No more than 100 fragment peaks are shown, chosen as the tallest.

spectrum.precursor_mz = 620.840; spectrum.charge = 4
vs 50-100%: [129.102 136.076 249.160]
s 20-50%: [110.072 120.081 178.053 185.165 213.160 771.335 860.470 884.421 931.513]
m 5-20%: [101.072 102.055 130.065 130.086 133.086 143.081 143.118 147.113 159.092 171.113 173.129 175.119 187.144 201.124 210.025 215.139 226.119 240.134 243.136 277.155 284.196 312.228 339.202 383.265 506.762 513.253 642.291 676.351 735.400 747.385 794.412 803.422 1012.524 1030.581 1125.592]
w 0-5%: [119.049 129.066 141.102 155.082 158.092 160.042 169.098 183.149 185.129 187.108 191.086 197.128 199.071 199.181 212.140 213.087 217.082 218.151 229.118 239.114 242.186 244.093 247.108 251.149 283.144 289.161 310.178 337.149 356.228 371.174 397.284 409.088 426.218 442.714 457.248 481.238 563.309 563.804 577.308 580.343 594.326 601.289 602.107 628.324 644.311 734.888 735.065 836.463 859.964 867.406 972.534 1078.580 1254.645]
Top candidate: LYLENKIHTLELKLEESHNR at M+1, probable, 90%
Formula: C110H179N31O34
Share of listed intensity explained: 42%
From protein: Cell cycle and apoptosis regulator protein 2 (CCAR2, Q8N163)
Species: Homo sapiens
Observed mass: 2479.331 Da (M+1 peak)
Residues whose order the peaks leave open: L1-Y2, L3-K6, T9-L10
Identified fragments:
ion	m/z
y(1)	175.12
y(2)	289.16
y(3)	426.22
y(4)	513.25
y(5)	642.29
y(6)	771.34
y(7)	884.42
y(7) 2+	442.71
y(8)	1012.52
y(8) 2+	506.76
y(9)	1125.59
y(9) 2+	563.31
y(10)	1254.65
y(12) 2+	734.89
y(13) 2+	803.42
y(14) 2+	859.96
y(18) 3+	735.07
b(2)	277.16
y(1)-NH3	158.09
y(13)-H2O 2+	794.41
a(2)	249.16
internal NKI	356.23
internal HTLE	481.24
Imm-E	102.06
Imm-H	110.07
Imm-Y	136.08
y(18) 3+ isotope	735.40
y(14) 2+ isotope	860.47

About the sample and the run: The sample derives from Homo sapiens. Sample conditions: material: peripheral blood mononuclear cells; treatment: inflammatory stimulation; extract: cytoplasmic protein fraction; method: Q Exactive, shotgun LC-MS/MS. Proteolytic enzyme: trypsin. Ions fragmented via HCD.